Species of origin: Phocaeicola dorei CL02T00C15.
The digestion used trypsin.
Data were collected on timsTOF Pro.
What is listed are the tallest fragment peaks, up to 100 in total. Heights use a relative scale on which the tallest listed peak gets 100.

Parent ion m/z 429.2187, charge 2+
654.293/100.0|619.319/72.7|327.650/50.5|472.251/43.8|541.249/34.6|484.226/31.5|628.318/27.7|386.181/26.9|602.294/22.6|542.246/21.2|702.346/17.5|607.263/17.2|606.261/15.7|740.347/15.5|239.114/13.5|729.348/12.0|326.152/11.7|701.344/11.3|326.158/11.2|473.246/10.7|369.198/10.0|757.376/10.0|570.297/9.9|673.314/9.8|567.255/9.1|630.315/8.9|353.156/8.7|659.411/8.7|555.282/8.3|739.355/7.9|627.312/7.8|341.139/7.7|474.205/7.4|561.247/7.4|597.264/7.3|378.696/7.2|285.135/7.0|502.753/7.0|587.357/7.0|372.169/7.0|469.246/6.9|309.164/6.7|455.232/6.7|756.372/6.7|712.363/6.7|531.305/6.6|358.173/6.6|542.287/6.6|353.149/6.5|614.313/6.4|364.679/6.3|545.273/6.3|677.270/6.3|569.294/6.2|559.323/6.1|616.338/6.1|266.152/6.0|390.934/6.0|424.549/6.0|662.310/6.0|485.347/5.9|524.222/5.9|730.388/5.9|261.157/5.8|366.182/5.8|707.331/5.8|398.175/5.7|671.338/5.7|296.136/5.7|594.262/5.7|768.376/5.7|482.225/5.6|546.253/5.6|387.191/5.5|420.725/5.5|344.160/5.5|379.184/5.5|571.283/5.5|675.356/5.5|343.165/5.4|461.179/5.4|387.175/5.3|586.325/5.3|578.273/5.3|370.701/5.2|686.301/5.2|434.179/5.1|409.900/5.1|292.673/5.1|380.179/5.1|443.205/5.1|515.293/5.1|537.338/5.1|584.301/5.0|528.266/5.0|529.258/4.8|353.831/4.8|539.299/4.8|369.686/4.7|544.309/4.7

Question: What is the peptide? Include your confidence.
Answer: THFPNNK, 0.95

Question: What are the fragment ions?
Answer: 239.11: b2, 261.16: y2, 358.17: y3-NH3, 378.70: y6(2+), 386.18: b3, 455.23: y4-NH3, 472.25: y4, 602.29: y5-NH3, 619.32: y5, 739.36: y6-NH3, 756.37: y6